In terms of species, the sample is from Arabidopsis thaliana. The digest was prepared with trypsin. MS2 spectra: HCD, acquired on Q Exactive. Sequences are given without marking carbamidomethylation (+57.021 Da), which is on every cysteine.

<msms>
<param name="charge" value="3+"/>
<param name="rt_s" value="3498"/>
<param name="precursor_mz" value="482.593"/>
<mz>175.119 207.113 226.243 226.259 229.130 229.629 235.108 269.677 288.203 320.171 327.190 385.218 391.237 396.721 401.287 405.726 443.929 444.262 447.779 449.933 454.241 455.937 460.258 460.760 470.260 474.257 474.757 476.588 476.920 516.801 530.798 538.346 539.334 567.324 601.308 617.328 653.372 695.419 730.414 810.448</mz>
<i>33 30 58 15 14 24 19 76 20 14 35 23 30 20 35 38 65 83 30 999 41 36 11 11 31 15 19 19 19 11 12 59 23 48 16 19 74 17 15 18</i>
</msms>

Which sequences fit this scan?
RLDS[+79.9663]IKDHLLR (99%)

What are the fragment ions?
175.119 is y(1); 269.677 is y(4)²⁺; 288.203 is y(2); 327.190 is y(5)²⁺; 385.218 is b(3); 391.237 is y(6)²⁺; 401.287 is y(3); 405.726 is b(7)-H3PO4²⁺; 447.779 is y(7)²⁺; 449.933 is precursor-H3PO4³⁺; 454.241 is b(4)-H3PO4; 474.257 is b(8)-H3PO4²⁺; 476.588 is precursor-H2O³⁺; 476.920 is precursor-NH3³⁺; 530.798 is b(9)-H3PO4²⁺; 538.346 is y(4); 567.324 is b(5)-H3PO4; 653.372 is y(5); 695.419 is b(6)-H3PO4; 810.448 is b(7)-H3PO4

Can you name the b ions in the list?
b3.

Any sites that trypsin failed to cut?
Missed sites: 2, after R1 and K6.

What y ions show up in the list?
y1, y2, y3, y4, y5, y6 and y7.